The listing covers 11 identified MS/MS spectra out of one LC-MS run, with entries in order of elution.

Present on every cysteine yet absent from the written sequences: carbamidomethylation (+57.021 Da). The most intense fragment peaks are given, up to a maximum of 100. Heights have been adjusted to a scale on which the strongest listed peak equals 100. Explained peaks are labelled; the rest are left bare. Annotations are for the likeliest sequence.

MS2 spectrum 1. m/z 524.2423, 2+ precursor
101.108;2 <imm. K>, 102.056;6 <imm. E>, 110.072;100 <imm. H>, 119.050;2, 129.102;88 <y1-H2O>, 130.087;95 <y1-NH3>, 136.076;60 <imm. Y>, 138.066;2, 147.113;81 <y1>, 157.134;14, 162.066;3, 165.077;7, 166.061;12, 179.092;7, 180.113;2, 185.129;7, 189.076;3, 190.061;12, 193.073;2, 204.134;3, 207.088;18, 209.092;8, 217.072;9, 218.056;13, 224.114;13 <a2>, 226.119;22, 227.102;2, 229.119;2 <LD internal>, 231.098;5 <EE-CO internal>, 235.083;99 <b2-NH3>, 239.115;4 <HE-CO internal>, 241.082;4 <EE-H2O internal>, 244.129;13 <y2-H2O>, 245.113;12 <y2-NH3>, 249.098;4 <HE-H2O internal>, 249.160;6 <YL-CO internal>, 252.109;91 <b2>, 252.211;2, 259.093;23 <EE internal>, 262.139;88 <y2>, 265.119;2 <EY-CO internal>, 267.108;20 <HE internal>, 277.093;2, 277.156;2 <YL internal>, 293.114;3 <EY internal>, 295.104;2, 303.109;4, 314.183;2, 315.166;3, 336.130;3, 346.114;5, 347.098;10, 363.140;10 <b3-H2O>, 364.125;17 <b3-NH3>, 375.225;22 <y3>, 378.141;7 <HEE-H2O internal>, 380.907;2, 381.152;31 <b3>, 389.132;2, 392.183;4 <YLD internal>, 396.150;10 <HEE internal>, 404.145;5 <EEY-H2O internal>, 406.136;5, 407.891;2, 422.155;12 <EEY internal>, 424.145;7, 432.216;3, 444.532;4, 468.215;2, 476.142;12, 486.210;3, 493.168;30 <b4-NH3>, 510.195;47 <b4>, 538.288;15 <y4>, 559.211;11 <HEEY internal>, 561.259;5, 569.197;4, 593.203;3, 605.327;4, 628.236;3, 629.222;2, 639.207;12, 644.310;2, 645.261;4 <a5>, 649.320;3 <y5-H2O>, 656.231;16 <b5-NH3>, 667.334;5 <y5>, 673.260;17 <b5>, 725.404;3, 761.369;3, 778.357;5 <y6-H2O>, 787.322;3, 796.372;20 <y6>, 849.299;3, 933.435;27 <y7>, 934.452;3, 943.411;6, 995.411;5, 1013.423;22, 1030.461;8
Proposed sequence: NHEEYLDK (99%)

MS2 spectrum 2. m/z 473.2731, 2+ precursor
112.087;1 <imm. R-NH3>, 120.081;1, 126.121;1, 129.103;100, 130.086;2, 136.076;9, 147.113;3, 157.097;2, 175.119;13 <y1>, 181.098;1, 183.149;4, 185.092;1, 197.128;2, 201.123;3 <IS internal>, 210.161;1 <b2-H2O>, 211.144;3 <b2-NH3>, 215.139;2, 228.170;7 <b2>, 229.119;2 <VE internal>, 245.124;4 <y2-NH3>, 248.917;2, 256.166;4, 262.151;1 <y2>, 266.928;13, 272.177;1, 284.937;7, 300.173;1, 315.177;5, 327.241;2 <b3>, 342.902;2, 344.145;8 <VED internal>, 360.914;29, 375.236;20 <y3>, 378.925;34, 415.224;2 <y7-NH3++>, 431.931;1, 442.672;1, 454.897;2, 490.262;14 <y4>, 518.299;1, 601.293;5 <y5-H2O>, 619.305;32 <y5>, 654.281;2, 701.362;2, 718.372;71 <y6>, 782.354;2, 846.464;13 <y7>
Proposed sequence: VKVEDISR (99%)

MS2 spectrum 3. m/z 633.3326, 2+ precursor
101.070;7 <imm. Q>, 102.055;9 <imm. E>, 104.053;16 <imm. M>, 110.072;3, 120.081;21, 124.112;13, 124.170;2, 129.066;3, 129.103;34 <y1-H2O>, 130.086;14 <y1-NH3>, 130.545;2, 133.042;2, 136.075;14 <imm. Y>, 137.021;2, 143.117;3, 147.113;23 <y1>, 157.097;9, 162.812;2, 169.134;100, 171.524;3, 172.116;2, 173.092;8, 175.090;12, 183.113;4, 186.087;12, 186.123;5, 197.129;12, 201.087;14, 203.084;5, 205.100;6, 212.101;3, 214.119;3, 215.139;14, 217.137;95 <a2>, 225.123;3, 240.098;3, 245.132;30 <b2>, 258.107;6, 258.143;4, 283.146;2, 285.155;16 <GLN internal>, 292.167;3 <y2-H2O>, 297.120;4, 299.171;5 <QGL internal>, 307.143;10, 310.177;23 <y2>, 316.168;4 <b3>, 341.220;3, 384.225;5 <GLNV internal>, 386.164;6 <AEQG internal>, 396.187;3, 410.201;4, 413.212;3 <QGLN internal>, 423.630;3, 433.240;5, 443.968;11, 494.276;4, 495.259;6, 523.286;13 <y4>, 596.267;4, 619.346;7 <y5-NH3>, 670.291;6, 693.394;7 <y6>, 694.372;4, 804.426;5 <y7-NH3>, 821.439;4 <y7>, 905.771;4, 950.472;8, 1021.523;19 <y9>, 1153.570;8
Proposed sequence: IMAEQGLNVYK (99%)

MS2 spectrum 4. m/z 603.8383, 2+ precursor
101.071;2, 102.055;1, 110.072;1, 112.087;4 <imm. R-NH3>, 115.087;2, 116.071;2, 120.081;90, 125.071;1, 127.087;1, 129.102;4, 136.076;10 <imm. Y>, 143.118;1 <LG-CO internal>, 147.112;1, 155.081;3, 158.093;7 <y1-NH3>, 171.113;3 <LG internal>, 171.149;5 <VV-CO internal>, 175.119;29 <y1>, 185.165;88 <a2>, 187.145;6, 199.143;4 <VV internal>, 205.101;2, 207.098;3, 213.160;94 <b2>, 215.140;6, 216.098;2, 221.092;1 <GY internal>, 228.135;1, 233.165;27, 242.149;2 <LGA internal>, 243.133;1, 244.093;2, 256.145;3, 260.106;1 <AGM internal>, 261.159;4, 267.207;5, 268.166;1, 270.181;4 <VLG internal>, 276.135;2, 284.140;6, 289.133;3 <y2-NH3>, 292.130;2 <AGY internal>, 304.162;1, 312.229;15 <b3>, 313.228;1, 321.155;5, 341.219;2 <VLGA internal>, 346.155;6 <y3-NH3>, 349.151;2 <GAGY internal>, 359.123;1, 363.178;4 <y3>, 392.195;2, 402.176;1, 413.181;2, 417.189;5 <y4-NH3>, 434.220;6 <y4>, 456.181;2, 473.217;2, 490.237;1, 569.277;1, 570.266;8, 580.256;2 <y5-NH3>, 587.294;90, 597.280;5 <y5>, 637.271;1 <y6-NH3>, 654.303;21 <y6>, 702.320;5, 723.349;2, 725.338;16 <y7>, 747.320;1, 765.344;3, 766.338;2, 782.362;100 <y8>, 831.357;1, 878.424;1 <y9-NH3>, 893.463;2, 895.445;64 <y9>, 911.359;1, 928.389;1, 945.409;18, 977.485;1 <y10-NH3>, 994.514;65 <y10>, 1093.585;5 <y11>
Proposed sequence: IVVLGAGYAGMR (99%)

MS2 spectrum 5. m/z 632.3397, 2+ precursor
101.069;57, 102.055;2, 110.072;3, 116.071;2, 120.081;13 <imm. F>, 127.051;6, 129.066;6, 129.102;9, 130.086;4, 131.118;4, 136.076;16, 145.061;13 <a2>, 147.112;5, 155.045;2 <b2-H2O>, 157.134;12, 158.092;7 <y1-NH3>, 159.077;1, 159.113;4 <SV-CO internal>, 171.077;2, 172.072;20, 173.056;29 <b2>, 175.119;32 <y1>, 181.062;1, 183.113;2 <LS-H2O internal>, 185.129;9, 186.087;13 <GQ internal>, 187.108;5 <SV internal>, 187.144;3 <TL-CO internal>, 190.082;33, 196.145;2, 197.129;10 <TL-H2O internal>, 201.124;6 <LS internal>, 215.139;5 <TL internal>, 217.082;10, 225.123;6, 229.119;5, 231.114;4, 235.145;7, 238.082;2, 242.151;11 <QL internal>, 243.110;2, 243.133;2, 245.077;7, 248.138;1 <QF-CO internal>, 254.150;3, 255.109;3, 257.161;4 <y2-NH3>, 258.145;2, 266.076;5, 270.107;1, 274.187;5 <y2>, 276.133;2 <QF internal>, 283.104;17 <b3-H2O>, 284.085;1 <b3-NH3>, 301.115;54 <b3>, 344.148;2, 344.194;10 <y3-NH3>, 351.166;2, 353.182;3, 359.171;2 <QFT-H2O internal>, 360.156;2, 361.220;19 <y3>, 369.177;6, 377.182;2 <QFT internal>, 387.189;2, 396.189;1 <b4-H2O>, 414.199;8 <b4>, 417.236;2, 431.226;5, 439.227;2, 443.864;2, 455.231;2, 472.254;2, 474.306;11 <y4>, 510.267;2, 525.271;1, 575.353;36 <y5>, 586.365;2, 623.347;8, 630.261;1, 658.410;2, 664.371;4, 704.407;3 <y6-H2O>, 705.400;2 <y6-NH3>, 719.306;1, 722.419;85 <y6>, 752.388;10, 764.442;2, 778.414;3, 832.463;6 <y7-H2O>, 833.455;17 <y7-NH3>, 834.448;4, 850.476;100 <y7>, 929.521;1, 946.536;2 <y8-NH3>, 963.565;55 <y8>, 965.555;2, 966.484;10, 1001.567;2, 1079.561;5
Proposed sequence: DGQLQFTLSVR (99%)

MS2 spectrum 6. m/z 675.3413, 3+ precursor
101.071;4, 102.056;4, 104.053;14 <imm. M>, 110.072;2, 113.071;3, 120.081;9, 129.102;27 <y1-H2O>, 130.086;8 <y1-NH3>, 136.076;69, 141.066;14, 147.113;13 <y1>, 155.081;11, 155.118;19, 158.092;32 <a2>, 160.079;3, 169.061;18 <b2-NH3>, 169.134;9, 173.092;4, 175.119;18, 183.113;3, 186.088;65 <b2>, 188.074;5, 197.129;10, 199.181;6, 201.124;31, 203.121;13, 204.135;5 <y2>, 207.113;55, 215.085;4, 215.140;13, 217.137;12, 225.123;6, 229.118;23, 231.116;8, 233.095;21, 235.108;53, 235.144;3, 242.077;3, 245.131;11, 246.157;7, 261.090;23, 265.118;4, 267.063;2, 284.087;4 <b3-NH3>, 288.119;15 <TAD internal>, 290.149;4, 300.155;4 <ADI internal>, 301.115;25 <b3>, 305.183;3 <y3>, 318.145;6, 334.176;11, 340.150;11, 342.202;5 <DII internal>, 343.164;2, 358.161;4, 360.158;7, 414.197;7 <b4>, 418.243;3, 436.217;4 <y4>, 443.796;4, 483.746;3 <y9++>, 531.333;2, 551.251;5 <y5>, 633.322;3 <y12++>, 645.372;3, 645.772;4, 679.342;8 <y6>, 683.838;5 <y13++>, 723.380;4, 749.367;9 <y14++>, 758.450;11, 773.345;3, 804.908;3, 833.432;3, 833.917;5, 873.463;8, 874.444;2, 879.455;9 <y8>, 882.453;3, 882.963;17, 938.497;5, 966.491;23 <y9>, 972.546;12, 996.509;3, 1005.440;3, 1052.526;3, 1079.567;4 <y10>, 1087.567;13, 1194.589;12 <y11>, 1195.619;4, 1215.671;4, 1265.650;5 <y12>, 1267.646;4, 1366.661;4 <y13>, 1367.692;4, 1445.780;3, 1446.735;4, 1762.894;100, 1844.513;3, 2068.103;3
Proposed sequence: NADIIMTADLSSIKDMTGK (99%)
Likely interfering peptide: AYVMEIDLPGYTEKDVDLNLKDR/4 at m/z 675.09, with y1 175.119, b2 235.108, b3 334.176, y3 418.243, y6 758.450, y8 972.546, y9 1087.567, y10 1215.671, y15 1762.894

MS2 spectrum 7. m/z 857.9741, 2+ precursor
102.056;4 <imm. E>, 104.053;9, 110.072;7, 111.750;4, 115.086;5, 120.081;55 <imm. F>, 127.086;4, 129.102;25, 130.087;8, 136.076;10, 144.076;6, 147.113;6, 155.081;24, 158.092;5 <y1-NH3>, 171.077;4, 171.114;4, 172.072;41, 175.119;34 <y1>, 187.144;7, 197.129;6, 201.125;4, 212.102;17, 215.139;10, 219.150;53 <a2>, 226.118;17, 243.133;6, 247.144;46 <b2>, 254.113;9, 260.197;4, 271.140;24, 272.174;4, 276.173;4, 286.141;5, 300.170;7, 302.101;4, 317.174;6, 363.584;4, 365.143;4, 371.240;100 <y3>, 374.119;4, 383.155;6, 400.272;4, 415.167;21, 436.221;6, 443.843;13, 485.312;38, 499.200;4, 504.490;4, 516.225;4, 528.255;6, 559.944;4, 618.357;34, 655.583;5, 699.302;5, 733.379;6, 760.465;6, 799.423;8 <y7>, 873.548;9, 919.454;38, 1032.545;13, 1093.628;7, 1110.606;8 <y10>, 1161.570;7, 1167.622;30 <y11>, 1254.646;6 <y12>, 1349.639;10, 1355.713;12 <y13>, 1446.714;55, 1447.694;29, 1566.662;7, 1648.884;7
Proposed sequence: FVITSGPTIEAIDPVR (99%)
Likely interfering peptide: NGVPGMEIWDTQTLR/2 at m/z 858.93, with b2 172.072, b3 271.140, y5 618.357, y6 733.379, y7 919.454, y8 1032.545, y11 1349.639

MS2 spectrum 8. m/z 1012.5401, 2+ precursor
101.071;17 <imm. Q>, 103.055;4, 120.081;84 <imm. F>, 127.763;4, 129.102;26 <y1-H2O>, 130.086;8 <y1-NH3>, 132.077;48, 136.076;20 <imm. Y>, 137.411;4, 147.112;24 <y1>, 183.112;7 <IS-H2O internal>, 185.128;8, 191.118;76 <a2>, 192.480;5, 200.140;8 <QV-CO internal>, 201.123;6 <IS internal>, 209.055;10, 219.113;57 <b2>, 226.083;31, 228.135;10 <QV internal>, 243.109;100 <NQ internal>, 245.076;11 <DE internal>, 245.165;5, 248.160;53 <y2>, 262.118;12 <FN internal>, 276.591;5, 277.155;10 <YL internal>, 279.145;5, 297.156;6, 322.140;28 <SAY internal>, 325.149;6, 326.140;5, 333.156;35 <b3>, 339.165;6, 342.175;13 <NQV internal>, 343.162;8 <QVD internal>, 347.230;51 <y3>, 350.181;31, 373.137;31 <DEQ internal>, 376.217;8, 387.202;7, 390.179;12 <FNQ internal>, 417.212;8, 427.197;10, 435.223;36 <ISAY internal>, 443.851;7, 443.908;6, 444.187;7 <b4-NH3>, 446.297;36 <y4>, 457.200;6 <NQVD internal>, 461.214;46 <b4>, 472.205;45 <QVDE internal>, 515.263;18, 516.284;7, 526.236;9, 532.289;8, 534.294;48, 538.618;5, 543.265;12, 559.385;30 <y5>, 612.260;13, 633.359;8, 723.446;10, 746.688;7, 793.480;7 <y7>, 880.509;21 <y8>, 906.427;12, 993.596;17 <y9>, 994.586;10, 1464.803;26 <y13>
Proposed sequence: AFNQVDEQVISAYLVVTK (99%)

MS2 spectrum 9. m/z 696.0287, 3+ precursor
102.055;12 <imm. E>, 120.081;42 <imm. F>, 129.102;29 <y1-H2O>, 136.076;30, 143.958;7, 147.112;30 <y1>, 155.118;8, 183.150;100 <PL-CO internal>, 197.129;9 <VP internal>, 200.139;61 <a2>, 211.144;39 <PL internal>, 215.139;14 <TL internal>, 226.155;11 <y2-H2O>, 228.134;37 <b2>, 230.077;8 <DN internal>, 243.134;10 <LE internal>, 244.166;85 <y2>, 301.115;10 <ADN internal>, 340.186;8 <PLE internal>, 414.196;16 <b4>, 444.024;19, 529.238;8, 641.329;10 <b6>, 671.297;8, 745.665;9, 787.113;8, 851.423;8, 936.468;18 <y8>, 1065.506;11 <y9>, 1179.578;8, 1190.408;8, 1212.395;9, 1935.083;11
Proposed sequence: NLADNLAVPLETDDFTLPK (90%)

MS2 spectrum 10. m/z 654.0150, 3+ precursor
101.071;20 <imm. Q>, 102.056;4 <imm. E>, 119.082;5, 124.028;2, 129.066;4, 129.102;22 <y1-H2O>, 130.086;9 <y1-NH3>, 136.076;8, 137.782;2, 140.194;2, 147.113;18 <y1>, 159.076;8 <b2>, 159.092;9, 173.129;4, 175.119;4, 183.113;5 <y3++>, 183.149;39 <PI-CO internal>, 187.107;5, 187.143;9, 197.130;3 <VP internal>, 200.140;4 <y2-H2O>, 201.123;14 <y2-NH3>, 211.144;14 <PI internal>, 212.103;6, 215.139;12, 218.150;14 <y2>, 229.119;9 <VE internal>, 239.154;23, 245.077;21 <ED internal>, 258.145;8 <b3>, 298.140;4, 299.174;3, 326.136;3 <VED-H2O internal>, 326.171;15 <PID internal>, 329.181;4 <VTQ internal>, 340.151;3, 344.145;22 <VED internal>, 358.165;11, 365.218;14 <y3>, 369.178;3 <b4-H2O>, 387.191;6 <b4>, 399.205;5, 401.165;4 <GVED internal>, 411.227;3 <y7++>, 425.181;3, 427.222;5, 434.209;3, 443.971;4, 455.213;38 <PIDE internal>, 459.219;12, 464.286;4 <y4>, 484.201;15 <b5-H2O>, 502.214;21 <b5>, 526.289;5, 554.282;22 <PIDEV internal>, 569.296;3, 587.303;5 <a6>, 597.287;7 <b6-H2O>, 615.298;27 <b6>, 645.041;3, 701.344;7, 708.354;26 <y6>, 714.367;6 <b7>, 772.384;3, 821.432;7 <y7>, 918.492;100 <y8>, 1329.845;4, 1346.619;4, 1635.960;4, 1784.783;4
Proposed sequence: TGVEDIVTQVPIDEVFAK (99%)

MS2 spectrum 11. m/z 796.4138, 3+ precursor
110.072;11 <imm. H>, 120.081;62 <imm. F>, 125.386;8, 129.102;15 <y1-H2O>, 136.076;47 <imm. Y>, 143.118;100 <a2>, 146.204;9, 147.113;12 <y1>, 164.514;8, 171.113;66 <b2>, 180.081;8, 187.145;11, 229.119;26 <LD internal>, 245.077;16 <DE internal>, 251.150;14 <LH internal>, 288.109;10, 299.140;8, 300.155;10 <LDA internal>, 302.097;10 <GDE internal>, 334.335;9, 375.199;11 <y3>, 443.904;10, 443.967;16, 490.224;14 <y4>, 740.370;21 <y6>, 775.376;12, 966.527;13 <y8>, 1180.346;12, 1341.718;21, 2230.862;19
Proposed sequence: AVLDAGDEYLGGFIILHIDNNK (90%)

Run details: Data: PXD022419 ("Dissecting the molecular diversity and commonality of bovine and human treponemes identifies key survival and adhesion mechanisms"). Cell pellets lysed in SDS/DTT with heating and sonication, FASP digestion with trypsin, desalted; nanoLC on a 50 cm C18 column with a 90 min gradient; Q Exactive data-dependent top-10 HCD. Recorded for this sample: material: cell pellet. The digesting enzyme was trypsin. Instrument = Q Exactive.